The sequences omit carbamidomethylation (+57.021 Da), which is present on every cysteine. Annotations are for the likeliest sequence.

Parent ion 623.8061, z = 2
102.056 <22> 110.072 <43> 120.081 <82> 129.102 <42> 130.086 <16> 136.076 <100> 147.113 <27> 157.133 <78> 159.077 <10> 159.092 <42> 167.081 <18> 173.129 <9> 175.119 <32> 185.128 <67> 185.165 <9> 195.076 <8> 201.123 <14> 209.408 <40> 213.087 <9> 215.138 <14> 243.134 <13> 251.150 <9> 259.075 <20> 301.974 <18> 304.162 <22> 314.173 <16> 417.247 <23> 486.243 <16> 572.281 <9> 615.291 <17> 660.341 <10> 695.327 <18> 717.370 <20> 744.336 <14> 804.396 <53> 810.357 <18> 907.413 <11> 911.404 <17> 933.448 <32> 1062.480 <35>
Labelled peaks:
175.119	y1
304.162	y2
417.247	y3
660.341	y5
717.370	y6
804.396	y7
933.448	y8
1062.480	y9
185.128	b2
314.173	b3
157.133	a2
615.291	parent-NH3++
215.138	internal LE-CO
243.134	internal LE
102.056	imm. E
159.092	imm. W
Plausible peptides:
* ALEESGGWLER - very strong
Chemical formula: C54H83N15O19
Theoretical neutral mass: 1245.5990 Da
Error: -1.1 ppm
Explained intensity: 46%
Bonds covered: 8 of 10
Order not shown by the fragments: A1-L2, G7-W8

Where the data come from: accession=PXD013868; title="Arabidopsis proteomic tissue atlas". In terms of species, the sample is from Arabidopsis thaliana. Recorded for this sample: strain: Columbia-0; genotype: wild type. Digest: trypsin. For these measurements the instrument was Q Exactive HF and fragmentation was done by HCD.